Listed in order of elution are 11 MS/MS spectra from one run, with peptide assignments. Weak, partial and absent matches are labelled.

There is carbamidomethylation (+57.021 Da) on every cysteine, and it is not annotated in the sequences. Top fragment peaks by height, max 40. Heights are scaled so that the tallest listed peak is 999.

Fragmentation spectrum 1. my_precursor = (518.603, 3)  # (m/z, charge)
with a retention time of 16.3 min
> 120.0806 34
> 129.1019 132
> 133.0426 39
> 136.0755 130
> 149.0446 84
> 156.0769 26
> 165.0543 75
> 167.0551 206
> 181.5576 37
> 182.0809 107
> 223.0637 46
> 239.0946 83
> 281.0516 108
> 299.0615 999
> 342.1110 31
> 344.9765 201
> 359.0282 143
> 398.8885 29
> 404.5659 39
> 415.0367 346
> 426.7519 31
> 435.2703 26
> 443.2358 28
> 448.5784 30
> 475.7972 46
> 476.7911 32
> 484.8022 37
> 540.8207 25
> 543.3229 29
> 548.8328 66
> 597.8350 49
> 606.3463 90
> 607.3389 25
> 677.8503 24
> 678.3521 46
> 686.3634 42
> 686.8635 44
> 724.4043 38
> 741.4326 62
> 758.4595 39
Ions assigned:
* 133.0426 = immonium C(cam)
* 136.0755 = immonium Y
* 182.0809 = y1
* 342.1110 = y2
* 426.7519 = b8-NH3²⁺
* 435.2703 = b8²⁺
* 475.7972 = b9-H2O²⁺
* 484.8022 = b9²⁺
* 548.8328 = b10²⁺
* 597.8350 = b11-NH3²⁺
* 606.3463 = b11²⁺
* 677.8503 = b12-NH3²⁺
* 678.3521 = b12-NH3²⁺ iso1
* 686.3634 = b12²⁺
* 686.8635 = b12²⁺ iso1
* 724.4043 = b7-NH3
* 741.4326 = b7
Proposed peptides: {"KIRSAGQKVQDCY selected as M+1": "firm"}
Molecular formula: C65H109N21O21S
Monoisotopic mass: 1551.7828 Da
Bond coverage: 6 of 12

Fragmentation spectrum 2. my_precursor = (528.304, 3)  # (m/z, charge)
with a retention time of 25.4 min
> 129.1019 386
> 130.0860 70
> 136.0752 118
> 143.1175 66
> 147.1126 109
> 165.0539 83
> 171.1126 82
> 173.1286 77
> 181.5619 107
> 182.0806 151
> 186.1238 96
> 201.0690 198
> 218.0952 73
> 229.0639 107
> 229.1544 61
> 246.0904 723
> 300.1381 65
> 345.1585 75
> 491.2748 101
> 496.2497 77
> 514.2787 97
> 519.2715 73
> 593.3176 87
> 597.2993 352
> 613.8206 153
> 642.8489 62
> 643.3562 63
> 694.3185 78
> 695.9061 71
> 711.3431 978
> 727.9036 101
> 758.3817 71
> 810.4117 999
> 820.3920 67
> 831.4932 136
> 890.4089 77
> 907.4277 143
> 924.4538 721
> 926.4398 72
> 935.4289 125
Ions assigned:
* 129.1019 = y1-H2O
* 130.0860 = y1-NH3
* 147.1126 = y1
* 491.2748 = y8-H2O²⁺
* 593.3176 = y10²⁺
* 642.8489 = y11²⁺
* 643.3562 = y11²⁺ iso1
* 695.9061 = y13-CH4SO²⁺
* 727.9036 = y13²⁺
* 758.3817 = y6
Proposed peptides: {"KAVVGEKIM(ox)HDVIK": "good"}
Molecular formula: C70H123N19O20S
Monoisotopic mass: 1581.8912 Da
Bond coverage: 5 of 13

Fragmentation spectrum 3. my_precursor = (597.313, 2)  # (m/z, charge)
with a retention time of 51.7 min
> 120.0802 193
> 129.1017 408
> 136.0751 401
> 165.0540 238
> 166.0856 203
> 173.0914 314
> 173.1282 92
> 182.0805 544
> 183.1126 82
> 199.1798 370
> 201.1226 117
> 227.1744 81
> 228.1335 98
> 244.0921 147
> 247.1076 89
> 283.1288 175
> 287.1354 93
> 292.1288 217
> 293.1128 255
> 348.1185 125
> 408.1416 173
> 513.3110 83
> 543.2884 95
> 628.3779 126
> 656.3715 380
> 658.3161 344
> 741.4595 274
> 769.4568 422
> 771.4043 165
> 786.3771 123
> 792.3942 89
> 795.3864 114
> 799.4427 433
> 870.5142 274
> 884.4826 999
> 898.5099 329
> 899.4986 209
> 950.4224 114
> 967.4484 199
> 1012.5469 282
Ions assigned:
* 136.0751 = immonium Y
* 182.0805 = y1
* 199.1798 = a2
* 227.1744 = b2
* 244.0921 = int(DQ)
* 292.1288 = y2-H2O
* 293.1128 = y2-NH3
* 408.1416 = y3-NH3
* 628.3779 = a6
* 656.3715 = b6
* 741.4595 = a7
* 769.4568 = b7
* 884.4826 = b8
* 950.4224 = y8-NH3
* 967.4484 = y8
* 1012.5469 = b9
Proposed peptides: {"LIDRSALDQY": "firm"}
Molecular formula: C52H84N14O18
Monoisotopic mass: 1192.6088 Da
Bond coverage: 5 of 9

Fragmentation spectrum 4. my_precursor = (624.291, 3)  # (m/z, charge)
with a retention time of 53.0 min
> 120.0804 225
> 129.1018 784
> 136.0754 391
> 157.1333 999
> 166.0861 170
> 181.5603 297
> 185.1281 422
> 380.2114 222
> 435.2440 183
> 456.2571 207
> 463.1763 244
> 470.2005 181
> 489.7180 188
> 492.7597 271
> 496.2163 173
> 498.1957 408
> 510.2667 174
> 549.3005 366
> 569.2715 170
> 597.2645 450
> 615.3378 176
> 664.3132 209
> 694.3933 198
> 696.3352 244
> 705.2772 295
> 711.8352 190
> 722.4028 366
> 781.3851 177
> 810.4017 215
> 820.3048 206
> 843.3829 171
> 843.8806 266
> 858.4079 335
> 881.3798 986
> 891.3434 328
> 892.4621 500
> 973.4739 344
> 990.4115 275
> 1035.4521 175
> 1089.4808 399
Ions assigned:
* 120.0804 = immonium F
* 157.1333 = a2
* 166.0861 = y1
* 185.1281 = b2
* 463.1763 = y3
* 705.2772 = y6
* 781.3851 = b8
* 820.3048 = y7
* 843.8806 = b17-H2O²⁺
* 891.3434 = y8
* 990.4115 = y9
* 1089.4808 = y10
Proposed peptides: {"ALTSDGHVVVADAGNHCF selected as M+1": "good"}
Molecular formula: C79H120N24O27S
Monoisotopic mass: 1868.8475 Da
Bond coverage: 8 of 17

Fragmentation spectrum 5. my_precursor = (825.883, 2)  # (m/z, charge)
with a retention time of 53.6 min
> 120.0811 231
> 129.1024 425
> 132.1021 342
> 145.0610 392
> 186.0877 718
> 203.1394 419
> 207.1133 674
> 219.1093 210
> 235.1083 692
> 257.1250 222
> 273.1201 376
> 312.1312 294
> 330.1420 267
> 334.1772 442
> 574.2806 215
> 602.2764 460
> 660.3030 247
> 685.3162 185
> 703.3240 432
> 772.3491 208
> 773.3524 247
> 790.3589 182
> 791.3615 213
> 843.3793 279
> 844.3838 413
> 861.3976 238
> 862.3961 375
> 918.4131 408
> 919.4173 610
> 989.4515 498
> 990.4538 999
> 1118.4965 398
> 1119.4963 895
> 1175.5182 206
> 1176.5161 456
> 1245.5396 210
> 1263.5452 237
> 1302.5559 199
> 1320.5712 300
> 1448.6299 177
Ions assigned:
* 120.0811 = immonium F
* 132.1021 = y1
* 145.0610 = int(GS)
* 186.0877 = int(GQ)
* 203.1394 = y2
* 207.1133 = a2
* 235.1083 = b2
* 257.1250 = int(GQA)
* 273.1201 = int(SGQ)
* 330.1420 = int(GSGQ)
* 334.1772 = b3
* 574.2806 = a5
* 602.2764 = b5
* 685.3162 = b6-H2O
* 703.3240 = b6
* 772.3491 = b7-H2O
* 773.3524 = y16-NH3²⁺
* 790.3589 = b7
* 791.3615 = b7 iso1
* 843.3793 = b8-H2O
* 844.3838 = b8-H2O iso1
* 861.3976 = b8
* 862.3961 = b8 iso1
* 918.4131 = b9
* 919.4173 = b9 iso1
* 989.4515 = b10
* 990.4538 = b10 iso1
* 1118.4965 = b11
* 1119.4963 = b11 iso1
* 1175.5182 = b12
* 1176.5161 = b12 iso1
Proposed peptides: {"SFVMHTSAGAEGSGQAL selected as M+1": "firm"}
Molecular formula: C69H108N20O25S
Monoisotopic mass: 1648.7515 Da
Bond coverage: 12 of 16

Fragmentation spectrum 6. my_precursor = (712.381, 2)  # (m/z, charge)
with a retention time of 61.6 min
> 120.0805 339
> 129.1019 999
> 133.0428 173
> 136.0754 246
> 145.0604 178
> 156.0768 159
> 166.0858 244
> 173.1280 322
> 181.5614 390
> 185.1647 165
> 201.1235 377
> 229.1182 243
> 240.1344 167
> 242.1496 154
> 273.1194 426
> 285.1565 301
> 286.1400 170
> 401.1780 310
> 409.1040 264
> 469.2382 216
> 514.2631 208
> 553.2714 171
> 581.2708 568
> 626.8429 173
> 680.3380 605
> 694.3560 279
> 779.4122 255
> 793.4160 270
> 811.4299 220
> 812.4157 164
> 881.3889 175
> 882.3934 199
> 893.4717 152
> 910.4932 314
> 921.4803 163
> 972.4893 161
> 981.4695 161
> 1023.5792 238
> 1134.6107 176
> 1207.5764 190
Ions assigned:
* 145.0604 = b2
* 273.1194 = b3
* 401.1780 = b4
* 514.2631 = b5
* 793.4160 = y7-H2O
* 811.4299 = y7
* 893.4717 = y8-NH3
* 910.4932 = y8
* 1023.5792 = y9
* 1134.6107 = y10-NH3
Proposed peptides: {"SGQQLVEQSHVVL": "good"}
Molecular formula: C61H102N18O21
Monoisotopic mass: 1422.7467 Da
Bond coverage: 5 of 12

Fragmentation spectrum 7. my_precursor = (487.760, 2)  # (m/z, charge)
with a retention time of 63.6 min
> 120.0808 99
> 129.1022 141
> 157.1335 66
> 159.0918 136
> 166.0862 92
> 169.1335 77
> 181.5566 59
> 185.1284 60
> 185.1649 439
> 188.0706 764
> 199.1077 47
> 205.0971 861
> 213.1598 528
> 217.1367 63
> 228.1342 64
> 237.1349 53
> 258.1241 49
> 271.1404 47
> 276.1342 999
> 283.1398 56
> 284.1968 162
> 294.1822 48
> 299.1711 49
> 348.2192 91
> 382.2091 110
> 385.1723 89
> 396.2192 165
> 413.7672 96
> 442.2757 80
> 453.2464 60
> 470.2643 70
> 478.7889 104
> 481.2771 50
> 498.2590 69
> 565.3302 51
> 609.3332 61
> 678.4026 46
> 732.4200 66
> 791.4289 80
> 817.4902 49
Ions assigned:
* 129.1022 = a2
* 159.0918 = immonium W
* 205.0971 = y1
* 228.1342 = b3
* 258.1241 = y2-H2O
* 271.1404 = int(GAAA)
* 276.1342 = y2
* 299.1711 = b4
* 382.2091 = b5-H2O
* 481.2771 = b6-H2O
* 609.3332 = b8-H2O
Proposed peptides: {"VGAATVGAAAW selected as M+1": "good"}
Molecular formula: C44H68N12O13
Monoisotopic mass: 972.5029 Da
Bond coverage: 4 of 10

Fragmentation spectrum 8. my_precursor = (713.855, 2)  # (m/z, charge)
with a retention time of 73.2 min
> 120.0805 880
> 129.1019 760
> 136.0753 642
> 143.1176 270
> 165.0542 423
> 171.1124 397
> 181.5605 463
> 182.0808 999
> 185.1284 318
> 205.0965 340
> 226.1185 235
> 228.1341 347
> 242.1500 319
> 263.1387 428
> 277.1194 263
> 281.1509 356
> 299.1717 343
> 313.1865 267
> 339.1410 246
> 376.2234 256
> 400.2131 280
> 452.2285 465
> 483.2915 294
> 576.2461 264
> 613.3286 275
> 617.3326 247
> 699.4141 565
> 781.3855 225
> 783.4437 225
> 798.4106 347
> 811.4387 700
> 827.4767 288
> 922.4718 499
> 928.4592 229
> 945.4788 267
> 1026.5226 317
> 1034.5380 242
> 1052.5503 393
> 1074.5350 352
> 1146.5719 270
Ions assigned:
* 120.0805 = immonium F
* 136.0753 = immonium Y
* 182.0808 = y1
* 185.1284 = b2
* 263.1387 = y2-H2O
* 281.1509 = y2
* 313.1865 = b3
* 613.3286 = b6
* 781.3855 = b8-NH3
* 798.4106 = b8
* 928.4592 = b9-NH3
* 945.4788 = b9
Proposed peptides: {"LAQSVNQGFEAVY selected as M+1": "firm"}
Molecular formula: C64H96N16O21
Monoisotopic mass: 1424.6936 Da
Bond coverage: 7 of 12

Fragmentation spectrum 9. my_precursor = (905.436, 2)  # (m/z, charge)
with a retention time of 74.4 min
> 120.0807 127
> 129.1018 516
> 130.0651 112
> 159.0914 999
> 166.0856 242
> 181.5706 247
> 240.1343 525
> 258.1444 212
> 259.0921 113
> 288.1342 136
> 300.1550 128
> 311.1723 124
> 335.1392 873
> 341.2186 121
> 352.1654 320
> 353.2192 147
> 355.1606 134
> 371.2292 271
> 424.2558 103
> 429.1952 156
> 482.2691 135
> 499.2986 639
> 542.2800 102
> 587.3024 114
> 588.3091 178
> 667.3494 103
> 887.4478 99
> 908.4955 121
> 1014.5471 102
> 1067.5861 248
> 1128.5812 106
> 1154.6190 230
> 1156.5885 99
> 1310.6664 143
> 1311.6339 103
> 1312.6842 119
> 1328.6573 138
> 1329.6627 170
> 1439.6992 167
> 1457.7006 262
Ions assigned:
* 120.0807 = immonium F
* 159.0914 = immonium W
* 166.0856 = y1
* 240.1343 = b2-H2O
* 258.1444 = b2
* 259.0921 = int(EE)
* 352.1654 = y2
* 353.2192 = b3-H2O
* 371.2292 = b3
* 424.2558 = b4-H2O
* 1014.5471 = b9
* 1128.5812 = b10
* 1311.6339 = b12-NH3
* 1328.6573 = b12
* 1329.6627 = b12 iso1
* 1439.6992 = b13-H2O
* 1457.7006 = b13
Proposed peptides: {"EKLAAKNMQNAEEWF selected as M+1": "firm"}
Molecular formula: C80H121N21O25S
Monoisotopic mass: 1807.8563 Da
Bond coverage: 7 of 14

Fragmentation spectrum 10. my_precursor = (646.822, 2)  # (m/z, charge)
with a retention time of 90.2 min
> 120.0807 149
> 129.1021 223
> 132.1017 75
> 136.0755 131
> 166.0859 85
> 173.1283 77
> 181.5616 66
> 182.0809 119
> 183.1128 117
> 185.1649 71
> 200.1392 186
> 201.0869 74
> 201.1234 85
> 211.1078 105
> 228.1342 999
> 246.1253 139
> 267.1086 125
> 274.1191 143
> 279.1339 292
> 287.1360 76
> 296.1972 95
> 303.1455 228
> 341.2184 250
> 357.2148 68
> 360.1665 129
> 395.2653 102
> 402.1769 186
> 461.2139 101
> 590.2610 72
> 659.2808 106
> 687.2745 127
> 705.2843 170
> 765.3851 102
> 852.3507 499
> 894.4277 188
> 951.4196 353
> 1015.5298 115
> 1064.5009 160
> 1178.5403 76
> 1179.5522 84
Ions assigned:
* 120.0807 = immonium F
* 166.0859 = y1
* 200.1392 = a2
* 211.1078 = b2-NH3
* 228.1342 = b2
* 303.1455 = y2
* 341.2184 = b3
* 360.1665 = y3
* 461.2139 = y4
* 590.2610 = y5
* 687.2745 = y6-H2O
* 705.2843 = y6
* 852.3507 = y7
* 951.4196 = y8
* 1064.5009 = y9
* 1178.5403 = y10
* 1179.5522 = y10 iso1
Proposed peptides: {"INIVFDETGHF selected as M+1": "firm"}
Molecular formula: C60H86N14O18
Monoisotopic mass: 1290.6245 Da
Bond coverage: 10 of 10

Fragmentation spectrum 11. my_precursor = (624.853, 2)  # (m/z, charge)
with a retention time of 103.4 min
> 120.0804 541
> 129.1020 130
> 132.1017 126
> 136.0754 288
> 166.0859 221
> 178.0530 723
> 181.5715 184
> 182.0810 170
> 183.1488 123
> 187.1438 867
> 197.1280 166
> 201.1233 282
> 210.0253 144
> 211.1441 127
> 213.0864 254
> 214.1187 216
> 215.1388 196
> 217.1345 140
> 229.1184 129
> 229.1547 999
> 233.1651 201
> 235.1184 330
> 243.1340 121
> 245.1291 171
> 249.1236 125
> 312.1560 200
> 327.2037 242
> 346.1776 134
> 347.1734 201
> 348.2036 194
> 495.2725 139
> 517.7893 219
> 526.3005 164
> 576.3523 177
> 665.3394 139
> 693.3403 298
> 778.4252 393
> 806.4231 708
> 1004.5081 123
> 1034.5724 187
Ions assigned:
* 120.0804 = immonium F
* 132.1017 = y1
* 187.1438 = a2
* 197.1280 = b2-H2O
* 211.1441 = y2-H2O
* 215.1388 = b2
* 229.1547 = y2
* 312.1560 = int(PDV)
* 348.2036 = int(PHL)
* 495.2725 = int(FPHL)
* 517.7893 = y9²⁺
* 576.3523 = y5
* 693.3403 = int(PDVFPH)
* 1034.5724 = y9
Proposed peptides: {"TIPDVFPHLPL": "fair"}

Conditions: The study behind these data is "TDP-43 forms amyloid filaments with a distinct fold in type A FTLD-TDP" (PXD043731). The sample under study is from Homo sapiens. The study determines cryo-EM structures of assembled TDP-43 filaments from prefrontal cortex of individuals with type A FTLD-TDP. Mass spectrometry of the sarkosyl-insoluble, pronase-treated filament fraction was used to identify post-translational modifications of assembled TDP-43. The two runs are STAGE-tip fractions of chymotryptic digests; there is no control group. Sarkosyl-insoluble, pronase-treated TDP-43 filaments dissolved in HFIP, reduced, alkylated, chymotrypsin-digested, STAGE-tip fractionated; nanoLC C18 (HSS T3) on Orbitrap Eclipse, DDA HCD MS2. Enzymatic digestion was performed using chymotrypsin. The fragmentation method was HCD, and the measurements were made on Orbitrap Eclipse.